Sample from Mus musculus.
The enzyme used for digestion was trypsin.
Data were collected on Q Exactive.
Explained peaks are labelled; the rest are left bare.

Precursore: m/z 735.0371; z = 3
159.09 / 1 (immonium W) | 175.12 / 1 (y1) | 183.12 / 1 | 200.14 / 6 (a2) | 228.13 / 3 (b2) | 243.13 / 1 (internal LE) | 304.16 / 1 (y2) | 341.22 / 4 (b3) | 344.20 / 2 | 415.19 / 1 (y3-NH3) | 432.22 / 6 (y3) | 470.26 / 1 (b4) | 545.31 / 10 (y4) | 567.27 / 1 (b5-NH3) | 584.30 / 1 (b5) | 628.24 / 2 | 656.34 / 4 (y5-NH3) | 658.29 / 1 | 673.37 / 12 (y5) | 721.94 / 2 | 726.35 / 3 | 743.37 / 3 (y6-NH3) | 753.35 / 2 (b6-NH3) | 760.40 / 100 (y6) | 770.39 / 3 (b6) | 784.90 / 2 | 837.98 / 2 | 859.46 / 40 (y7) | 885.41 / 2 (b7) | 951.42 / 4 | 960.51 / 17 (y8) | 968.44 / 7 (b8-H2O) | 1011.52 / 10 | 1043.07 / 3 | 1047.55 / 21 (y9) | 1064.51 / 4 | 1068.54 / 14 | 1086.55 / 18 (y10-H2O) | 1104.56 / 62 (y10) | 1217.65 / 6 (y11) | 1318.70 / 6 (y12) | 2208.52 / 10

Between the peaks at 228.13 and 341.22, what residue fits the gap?
The match is leucine or isoleucine (L/I): gap 113.09, residue mass 113.08.

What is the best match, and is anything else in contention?
NLLENWDTLGSTVSQLQER - almost certain, 99%